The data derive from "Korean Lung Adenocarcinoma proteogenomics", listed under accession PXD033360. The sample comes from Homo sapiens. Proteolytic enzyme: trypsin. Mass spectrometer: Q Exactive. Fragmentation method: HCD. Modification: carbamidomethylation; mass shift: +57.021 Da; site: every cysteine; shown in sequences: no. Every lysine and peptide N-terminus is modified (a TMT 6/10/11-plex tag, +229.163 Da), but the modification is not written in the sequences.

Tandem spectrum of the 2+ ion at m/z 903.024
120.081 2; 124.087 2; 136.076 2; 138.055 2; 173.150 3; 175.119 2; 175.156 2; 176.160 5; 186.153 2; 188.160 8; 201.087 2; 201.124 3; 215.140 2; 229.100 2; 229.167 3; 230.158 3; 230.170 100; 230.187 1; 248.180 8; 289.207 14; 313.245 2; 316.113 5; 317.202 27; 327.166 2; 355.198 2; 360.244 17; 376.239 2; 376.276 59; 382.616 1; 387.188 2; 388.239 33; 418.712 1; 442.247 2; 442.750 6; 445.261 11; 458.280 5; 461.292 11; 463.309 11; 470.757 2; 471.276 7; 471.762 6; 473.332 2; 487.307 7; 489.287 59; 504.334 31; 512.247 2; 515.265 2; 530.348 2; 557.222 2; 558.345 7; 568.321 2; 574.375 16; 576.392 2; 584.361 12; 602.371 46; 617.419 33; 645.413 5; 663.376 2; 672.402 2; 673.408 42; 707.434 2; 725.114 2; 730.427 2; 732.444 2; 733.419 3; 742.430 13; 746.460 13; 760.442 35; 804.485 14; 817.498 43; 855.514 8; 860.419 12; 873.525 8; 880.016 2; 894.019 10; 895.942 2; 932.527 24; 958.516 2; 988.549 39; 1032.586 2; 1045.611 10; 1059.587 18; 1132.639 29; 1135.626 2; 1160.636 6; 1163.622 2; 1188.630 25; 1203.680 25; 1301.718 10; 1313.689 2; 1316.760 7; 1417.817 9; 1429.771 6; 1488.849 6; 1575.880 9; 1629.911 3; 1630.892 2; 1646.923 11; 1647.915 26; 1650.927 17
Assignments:
  230.170 tag ion
  489.287 b3
  376.276 y1
  602.371 b4
  817.498 y5
  673.408 b5
  988.549 b8
  760.442 b6
  617.419 y3
  388.239 b2
  504.334 y2
  1132.639 y8
  317.202 b1
  1188.630 b10
  1203.680 y9
  932.527 y6
  1059.587 b9
  360.244 a2
  574.375 a4
  289.207 a1
  742.430 b6-H2O
  746.460 y4
  584.361 b4-H2O
  461.292 a3
  1045.611 y7
  894.019 prec-H2O(2+)
  1301.718 b11
  1417.817 y11
  873.525 b7
  855.514 b7-H2O
  487.307 y2-NH3
  471.276 b3-H2O
  1316.760 y10
  1488.849 y12
  1160.636 a10
  1429.771 b12
  645.413 a5
  316.113 int. DAE
  201.124 int. SI
  387.188 int. ASID
  215.140 int. TL
  732.444 a6
  201.087 int. AE
Best candidate: SATLASIDAELQK
Estimated confidence: 0.99
Chemical formula: C73[13C]8H139N17[15N]2O26
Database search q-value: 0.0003
Source protein: Kinesin-1 heavy chain (KIF5B, P33176)
Position in protein: 527-539
Species: Homo sapiens
Neutral mass: 1804.033 Da